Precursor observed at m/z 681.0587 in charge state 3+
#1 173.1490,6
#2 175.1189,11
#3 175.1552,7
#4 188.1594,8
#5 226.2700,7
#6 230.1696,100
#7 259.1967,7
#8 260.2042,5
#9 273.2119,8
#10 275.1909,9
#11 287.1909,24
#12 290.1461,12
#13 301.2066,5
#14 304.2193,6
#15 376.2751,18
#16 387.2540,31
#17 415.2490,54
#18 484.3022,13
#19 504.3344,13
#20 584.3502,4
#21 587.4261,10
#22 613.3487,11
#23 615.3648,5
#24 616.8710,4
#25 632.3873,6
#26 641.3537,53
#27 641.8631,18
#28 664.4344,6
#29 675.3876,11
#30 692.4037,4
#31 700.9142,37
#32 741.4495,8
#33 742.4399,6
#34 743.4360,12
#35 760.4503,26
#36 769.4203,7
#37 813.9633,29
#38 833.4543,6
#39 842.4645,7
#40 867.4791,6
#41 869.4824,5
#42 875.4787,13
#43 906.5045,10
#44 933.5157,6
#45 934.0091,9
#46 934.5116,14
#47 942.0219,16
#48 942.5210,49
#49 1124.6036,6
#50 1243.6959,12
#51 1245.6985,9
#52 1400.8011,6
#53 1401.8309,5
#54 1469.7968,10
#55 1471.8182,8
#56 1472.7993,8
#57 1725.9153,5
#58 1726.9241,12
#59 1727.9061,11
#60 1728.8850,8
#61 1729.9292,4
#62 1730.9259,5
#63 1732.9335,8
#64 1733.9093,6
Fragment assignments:
| m/z | ion |
|---|---|
| 376.2751 | y1 |
| 504.3344 | y2 |
| 632.3873 | y3 |
| 760.4503 | y4 |
| 875.4787 | y5 |
| 616.8710 | y6++ |
| 700.9142 | y8++ |
| 813.9633 | y10++ |
| 287.1909 | b1 |
| 415.2490 | b2 |
| 769.4203 | b10++ |
| 833.4543 | b11++ |
| 615.3648 | y3-NH3 |
| 742.4399 | y4-H2O |
| 692.4037 | y8-NH3++ |
| 869.4824 | y11-NH3++ |
| 259.1967 | a1 |
| 387.2540 | a2 |
| 484.3022 | a3 |
| 675.3876 | precursor-NH3+++ |
| 867.4791 | PEPAK(+229.16)D internal |
| 230.1696 | tag ion |
Potential peptides:
#1 (+229.16)-GQPEPAK(+229.16)DQQQK(+229.16), probability 99%
Modifications: a TMT 6/10/11-plex tag on the N-terminus, a TMT 6/10/11-plex tag on K7 and a TMT 6/10/11-plex tag on K12; Elemental formula: C80[13C]12H152N21[15N]3O27; Calculated monoisotopic mass: 2040.1572 Da; Mass error: -1.5 ppm; Matched intensity: 49%; Cleavages seen: 9 of 11; Measured neutral mass: 2040.154 Da

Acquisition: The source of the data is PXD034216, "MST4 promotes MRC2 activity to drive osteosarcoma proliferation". Sample origin: Homo sapiens. Conditions of this sample: strain: SaOS-2; material: osteosarcoma cells; tmt mix: MST4 overexpression and empty vector control, three replicates each. Digested with trypsin. For these measurements the instrument was Orbitrap Fusion and fragmentation was done by HCD.